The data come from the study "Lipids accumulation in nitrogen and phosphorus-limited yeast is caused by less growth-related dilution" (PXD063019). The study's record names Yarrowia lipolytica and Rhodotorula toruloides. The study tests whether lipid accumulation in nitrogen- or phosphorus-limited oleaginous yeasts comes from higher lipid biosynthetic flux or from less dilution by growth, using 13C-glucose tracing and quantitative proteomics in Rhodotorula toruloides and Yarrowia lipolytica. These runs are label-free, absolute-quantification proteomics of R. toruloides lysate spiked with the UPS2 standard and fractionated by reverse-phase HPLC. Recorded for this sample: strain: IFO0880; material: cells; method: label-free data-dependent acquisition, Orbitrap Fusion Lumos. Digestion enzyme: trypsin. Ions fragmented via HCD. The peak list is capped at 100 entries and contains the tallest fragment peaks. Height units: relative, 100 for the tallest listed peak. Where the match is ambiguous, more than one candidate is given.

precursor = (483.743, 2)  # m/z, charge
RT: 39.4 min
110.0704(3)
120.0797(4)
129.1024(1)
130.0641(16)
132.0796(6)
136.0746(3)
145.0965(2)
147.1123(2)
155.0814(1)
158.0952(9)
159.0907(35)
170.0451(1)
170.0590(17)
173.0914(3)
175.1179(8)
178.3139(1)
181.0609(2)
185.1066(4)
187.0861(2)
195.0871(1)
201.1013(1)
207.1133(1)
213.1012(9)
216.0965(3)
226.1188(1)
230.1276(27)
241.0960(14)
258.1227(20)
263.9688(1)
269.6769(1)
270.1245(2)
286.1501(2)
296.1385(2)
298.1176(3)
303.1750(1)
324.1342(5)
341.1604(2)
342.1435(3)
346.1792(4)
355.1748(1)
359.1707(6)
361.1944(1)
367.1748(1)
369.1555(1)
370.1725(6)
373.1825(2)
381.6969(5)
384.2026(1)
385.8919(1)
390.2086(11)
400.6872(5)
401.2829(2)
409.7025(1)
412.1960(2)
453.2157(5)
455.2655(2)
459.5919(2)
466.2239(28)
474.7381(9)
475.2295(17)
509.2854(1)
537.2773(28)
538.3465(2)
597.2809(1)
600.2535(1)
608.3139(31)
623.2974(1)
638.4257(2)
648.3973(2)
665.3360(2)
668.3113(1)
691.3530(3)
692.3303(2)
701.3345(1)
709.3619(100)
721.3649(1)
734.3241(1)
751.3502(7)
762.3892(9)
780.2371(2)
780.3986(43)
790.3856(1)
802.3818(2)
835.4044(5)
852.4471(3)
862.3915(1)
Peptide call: WATAFSQR, confident
Elemental formula: C44H63N13O12 | Calculated monoisotopic mass: 965.4719 Da | Cleavages seen: 7 of 7 | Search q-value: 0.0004 | Observed mass: 965.471 Da | Order not fixed by the main ion series: none
Interpreted peaks: 709.3619: y6+ | 780.3986: y7+ | 159.0907: Imm-W | 608.3139: y5+ | 537.2773: y4+ | 230.1276: a2+ | 258.1227: b2+ | 475.2295: precursor-NH3++ | 390.2086: y3+ | 474.7381: precursor-H2O++ | 762.3892: y7-H2O+ | 175.1179: y1+ | 359.1707: b3+ | 381.6969: y7-H2O++ | 346.1792: y6-H2O++ | 120.0797: Imm-F | 691.3530: y6-H2O+ | 216.0965: internal SQ | 173.0914: internal AT | 286.1501: y2-NH3+ | 341.1604: b3-H2O+ | 373.1825: y3-NH3+ | 412.1960: b4-H2O+ | 692.3303: y6-NH3+ | 145.0965: internal AT-CO | 303.1750: y2+ | 155.0814: internal AT-H2O